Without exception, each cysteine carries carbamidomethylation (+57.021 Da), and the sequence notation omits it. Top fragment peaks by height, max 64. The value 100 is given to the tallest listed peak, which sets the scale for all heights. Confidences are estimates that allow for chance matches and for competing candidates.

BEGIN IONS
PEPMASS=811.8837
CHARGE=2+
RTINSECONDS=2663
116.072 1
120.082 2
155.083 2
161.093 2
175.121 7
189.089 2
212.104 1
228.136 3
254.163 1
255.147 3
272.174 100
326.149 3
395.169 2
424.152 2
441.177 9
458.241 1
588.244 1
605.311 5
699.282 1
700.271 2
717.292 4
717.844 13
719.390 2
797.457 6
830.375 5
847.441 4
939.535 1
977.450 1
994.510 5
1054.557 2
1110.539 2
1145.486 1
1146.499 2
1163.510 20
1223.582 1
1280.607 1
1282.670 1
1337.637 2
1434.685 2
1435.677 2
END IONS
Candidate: TSPGGNDFEIFADPR
Estimated confidence: 0.99
Molecular formula: C71H103N19O25
Calculated mass: 1621.7372 Da
Error: +9.6 ppm
Matched intensity: 74%
Cleavages seen: 10 of 14
Protein: Phosphomannomutase 1 (PMM1, Q92871)
Protein positions: 220-234
Observed mass: 1621.753 Da
Ions assigned:
y1	175.121
y2	272.174
y4	458.241
y5	605.311
y7	847.441
y8	994.510
y10	1223.582
y11	1280.607
y12	1337.637
y13	1434.685
y13++	717.844
b2	189.089
y2-H2O	254.163
y2-NH3	255.147
a2	161.093
int PG	155.083
int PGG	212.104
int PGGN	326.149
int PGGND	441.177
int PGGNDF	588.244
imm. F	120.082
y13 isotope	1435.677

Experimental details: The sample was taken from Homo sapiens. Ions fragmented via HCD.